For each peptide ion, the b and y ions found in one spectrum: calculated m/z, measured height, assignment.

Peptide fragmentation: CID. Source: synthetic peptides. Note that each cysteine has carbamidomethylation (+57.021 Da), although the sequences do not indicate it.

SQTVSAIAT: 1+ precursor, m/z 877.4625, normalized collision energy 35
416.214 / 2 "b4"
462.256 / 6 "y5"
503.246 / 1 "b5"
561.324 / 2 "y6"
574.283 / 14 "b6"
662.372 / 4 "y7"
687.367 / 77 "b7"
758.404 / 100 "b8"

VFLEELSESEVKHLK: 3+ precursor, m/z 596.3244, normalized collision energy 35
247.144 / 13 "b2"
360.228 / 2 "b3"
485.272 / 1 "y8++"
489.271 / 2 "b4"
585.330 / 4 "y10++"
649.851 / 7 "y11++"
714.372 / 19 "y12++"
770.914 / 100 "y13++"
844.449 / 22 "y14++"

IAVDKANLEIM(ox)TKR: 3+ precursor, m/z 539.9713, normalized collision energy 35
175.119 / 3 "y1"
185.128 / 7 "b2"
276.152 / 1 "y4++"
284.197 / 1 "b3"
303.214 / 2 "y2"
332.694 / 8 "y5++"
356.703 / 2 "b7++"
397.215 / 2 "y6++"
399.224 / 4 "b4"
404.262 / 5 "y3"
413.245 / 1 "b8++"
453.758 / 2 "y7++"
477.766 / 4 "b9++"
510.779 / 5 "y8++"
527.319 / 10 "b5"
546.298 / 2 "y9++"
551.297 / 6 "y4"
598.356 / 2 "b6"
607.826 / 6 "b11++"
610.345 / 13 "y10++"
658.350 / 2 "b12++"
664.381 / 11 "y5"
667.858 / 21 "y11++"
712.399 / 4 "b7"
717.393 / 100 "y12++"
722.397 / 4 "b13++"
752.911 / 46 "y13++"
793.424 / 2 "y6"
825.483 / 2 "b8"
954.525 / 5 "b9"

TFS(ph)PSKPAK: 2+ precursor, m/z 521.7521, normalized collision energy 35
218.150 / 5 "y2"
222.152 / 4 "y4++"
249.123 / 46 "b2"
314.195 / 6 "y6++"
315.203 / 100 "y3"
397.694 / 46 "y7++"
416.122 / 23 "b3"
443.298 / 15 "y4"
471.228 / 11 "y8++"
513.174 / 19 "b4"
530.330 / 5 "y5"
600.207 / 7 "b5"
627.382 / 86 "y6"
728.302 / 59 "b6"
794.381 / 50 "y7"
896.391 / 8 "b8"

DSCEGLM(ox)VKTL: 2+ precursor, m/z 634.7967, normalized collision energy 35
203.066 / 1 "b2"
233.150 / 27 "y2"
360.720 / 1 "y6++"
361.245 / 48 "y3"
363.097 / 6 "b3"
460.313 / 23 "y4"
492.139 / 13 "b4"
518.726 / 6 "b9++"
533.767 / 27 "y9++"
549.161 / 5 "b5"
569.249 / 100 "b10++"
577.283 / 4 "y10++"
607.348 / 36 "y5"
662.245 / 24 "b6"
720.432 / 7 "y6"
777.454 / 34 "y7"
809.280 / 26 "b7"
906.496 / 17 "y8"
908.349 / 95 "b8"
1036.444 / 66 "b9"
1066.527 / 4 "y9"
1137.491 / 11 "b10"

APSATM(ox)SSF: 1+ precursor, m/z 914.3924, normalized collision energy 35
327.166 / 5 "b4"
340.150 / 3 "y3"
428.214 / 36 "b5"
487.186 / 24 "y4"
575.249 / 100 "b6"
588.233 / 62 "y5"
659.271 / 35 "y6"
662.281 / 76 "b7"
746.303 / 46 "y7"
749.313 / 92 "b8"
843.355 / 52 "y8"

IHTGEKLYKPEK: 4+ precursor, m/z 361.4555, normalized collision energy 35
147.113 / 6 "y1"
187.108 / 9 "y3++"
205.113 / 2 "b4++"
222.127 / 1 "y5+++"
222.790 / 3 "b6+++"
251.150 / 18 "b2"
260.485 / 5 "b7+++"
269.635 / 2 "b5++"
276.155 / 3 "y2"
302.520 / 6 "y7+++"
314.840 / 3 "b8+++"
332.687 / 14 "y5++"
333.682 / 45 "b6++"
345.534 / 14 "y8+++"
352.198 / 76 "b3"
373.208 / 15 "y3"
389.229 / 23 "y6++"
390.224 / 10 "b7++"
398.224 / 42 "y10+++"
409.219 / 3 "b4"
432.903 / 16 "b11+++"
443.910 / 100 "y11+++"
453.276 / 4 "y7++"
471.756 / 6 "b8++"
501.303 / 4 "y4"
517.798 / 2 "y8++"
535.803 / 4 "b9++"
538.262 / 4 "b5"
546.308 / 5 "y9++"
584.330 / 3 "b10++"
596.832 / 5 "y10++"
648.851 / 1 "b11++"
664.366 / 4 "y5"
665.362 / 1 "y11++"
666.357 / 2 "b6"

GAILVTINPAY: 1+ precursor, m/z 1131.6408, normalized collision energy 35
350.171 / 12 "y3"
355.234 / 7 "b4"
454.302 / 23 "b5"
464.214 / 21 "y4"
555.350 / 29 "b6"
577.298 / 7 "y5"
668.434 / 61 "b7"
678.346 / 32 "y6"
777.414 / 14 "y7"
782.477 / 100 "b8"
879.530 / 11 "b9"
890.498 / 20 "y8"
950.567 / 36 "b10"
1003.582 / 7 "y9"